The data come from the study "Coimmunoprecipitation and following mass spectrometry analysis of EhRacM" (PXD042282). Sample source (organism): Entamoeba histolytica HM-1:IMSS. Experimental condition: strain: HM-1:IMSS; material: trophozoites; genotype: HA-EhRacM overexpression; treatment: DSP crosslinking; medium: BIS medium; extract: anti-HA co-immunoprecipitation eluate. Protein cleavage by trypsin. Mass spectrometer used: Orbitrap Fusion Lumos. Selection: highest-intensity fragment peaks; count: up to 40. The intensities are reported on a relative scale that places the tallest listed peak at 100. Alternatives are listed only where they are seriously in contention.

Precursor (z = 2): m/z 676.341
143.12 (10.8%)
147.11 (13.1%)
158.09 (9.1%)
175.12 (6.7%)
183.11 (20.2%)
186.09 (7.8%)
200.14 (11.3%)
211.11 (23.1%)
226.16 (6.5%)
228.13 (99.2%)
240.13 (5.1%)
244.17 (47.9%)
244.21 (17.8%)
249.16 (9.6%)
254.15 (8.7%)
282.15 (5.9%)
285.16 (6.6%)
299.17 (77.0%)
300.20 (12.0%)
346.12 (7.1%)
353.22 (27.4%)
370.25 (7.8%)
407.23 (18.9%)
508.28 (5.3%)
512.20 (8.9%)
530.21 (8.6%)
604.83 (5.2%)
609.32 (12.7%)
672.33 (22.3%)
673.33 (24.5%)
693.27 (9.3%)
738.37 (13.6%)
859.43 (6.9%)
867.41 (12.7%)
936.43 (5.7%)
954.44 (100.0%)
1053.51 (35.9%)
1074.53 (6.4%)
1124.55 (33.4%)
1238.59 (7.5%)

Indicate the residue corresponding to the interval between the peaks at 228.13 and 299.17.
The peaks are 71.04 apart, matching alanine (A) with residue mass 71.04.

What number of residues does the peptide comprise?
A total of 12 residues.

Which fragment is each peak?
147.11 y1 | 244.17 y2 | 407.23 y3 | 508.28 y4 | 609.32 y5 | 738.37 y6 | 867.41 y7 | 954.44 y8 | 1053.51 y9 | 1124.55 y10 | 1238.59 y11 | 228.13 b2 | 299.17 b3 | 226.16 y2-H2O | 936.43 y8-H2O | 211.11 b2-NH3 | 282.15 b3-NH3 | 200.14 a2 | 158.09 int. NA-CO | 186.09 int. NA | 285.16 int. NAV | 346.12 int. SEE

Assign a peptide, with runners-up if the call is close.
LNAVSEETTYPK [firm, 99%]

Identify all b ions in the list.
b2 and b3.

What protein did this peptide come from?
Rap/Ran GTPase activating protein, putative (EHI_139960, C4M954), residues 140 to 151.

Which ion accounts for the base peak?
Identity of m/z 954.44: y8 - the last 8 residues (SEETTYPK), charge 1+.